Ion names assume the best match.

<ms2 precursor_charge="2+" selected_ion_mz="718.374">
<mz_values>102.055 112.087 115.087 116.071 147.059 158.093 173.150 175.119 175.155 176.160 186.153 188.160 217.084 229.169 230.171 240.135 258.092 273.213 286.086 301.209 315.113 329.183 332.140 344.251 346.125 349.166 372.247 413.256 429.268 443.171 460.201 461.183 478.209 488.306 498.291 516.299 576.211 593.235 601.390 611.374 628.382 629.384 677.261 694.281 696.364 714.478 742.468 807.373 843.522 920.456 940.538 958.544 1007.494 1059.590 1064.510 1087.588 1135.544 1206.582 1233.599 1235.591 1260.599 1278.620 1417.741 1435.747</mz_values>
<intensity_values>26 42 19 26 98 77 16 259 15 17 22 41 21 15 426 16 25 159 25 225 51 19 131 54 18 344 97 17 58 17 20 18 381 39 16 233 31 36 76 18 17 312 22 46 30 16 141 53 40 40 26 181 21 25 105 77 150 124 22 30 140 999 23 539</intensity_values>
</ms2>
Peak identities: y1 175.119, y2 349.166, y3 478.209, y4 593.235, y5 694.281, y6 807.373, y7 920.456, y8 1007.494, y9 1064.510, y10 1135.544, b1 301.209, b2 372.247, b3 429.268, b4 516.299, b5 629.384, b6 742.468, b7 843.522, b8 958.544, b9 1087.588, y1-NH3 158.093, y2-NH3 332.140, y3-H2O 460.201, y3-NH3 461.183, y4-NH3 576.211, y5-NH3 677.261, b4-H2O 498.291, b5-H2O 611.374, b8-H2O 940.538, a1 273.213, a2 344.251, a4 488.306, a5 601.390, a6 714.478, a9 1059.590, p 1435.747, TD internal 217.084, AGSL internal 329.183, TDE internal 346.125, imm(E) 102.055, imm(R-NH3) 112.087, tag ion 230.171
Best hit: [+229.1629]-AAGSLLTDEC[+71.0371]R
ID confidence: high, 99%
Other contenders: none in contention
Modified residues: a TMT 6/10/11-plex tag on the N-terminus and propionamide on C10
Molecular formula: C56[13C]4H103N16[15N]O21S
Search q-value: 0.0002
Source protein: ADP-ribose glycohydrolase MACROD1 (Macrod1, Q922B1)
Location: 188-198
Taxon: Mus musculus

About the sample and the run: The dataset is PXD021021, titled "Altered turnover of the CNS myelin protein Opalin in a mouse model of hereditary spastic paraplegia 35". The sample material stems from Mus musculus. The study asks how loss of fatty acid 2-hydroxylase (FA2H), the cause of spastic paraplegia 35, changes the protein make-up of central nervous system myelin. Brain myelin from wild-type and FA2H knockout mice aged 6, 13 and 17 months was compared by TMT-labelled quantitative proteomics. Recorded for this sample: material: brain myelin; mixed conditions: wild type and FA2H knockout at 6, 13 and 17 months. Digestion protease: trypsin. The experiment used LTQ Orbitrap Velos as its mass spectrometer. These are deconvoluted peaks, so an ion of higher charge, the precursor included, can appear at its 1+ m/z.